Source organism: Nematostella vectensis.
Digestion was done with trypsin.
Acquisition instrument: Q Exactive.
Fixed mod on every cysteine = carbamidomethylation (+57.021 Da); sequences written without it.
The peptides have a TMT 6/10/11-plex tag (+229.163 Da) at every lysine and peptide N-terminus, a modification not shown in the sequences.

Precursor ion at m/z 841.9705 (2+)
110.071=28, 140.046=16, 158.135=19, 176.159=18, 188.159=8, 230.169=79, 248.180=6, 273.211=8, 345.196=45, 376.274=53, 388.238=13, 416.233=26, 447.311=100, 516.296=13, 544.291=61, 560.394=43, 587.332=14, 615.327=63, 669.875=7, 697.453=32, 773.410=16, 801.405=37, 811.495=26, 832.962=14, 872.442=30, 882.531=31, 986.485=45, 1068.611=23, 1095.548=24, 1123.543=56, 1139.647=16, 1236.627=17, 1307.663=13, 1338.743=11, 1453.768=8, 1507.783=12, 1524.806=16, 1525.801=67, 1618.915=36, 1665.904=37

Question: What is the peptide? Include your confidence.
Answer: DAQAWANHIAK
Est. probability: 0.99

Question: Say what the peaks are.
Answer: y2 (447.311) | cleaved tag (230.169) | b4 (615.327) | b3 (544.291) | b8 (1123.543) | y1 (376.274) | b1 (345.196) | b7 (986.485) | y3 (560.394) | b5 (801.405) | y4 (697.453) | y6 (882.531) | b6 (872.442) | Imm-H (110.071) | y5 (811.495) | b2 (416.233) | a8 (1095.548) | y7 (1068.611) | b9 (1236.627) | a5 (773.410) | y8 (1139.647) | prec-H2O++ (832.962) | a4 (587.332) | a2 (388.238) | a3 (516.296) | b10 (1307.663) | y10 (1338.743) | y10++ (669.875)

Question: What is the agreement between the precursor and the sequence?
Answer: m/z calculated: 841.9726. Resulting error: -2.5 ppm.

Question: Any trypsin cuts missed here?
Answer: None were missed.

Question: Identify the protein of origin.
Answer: SCP domain-containing protein (NEMVEDRAFT_v1g214210, A7SLP0), residues 32 to 42.

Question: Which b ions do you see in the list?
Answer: b1, b2, b3, b4, b5, b6, b7, b8, b9 and b10.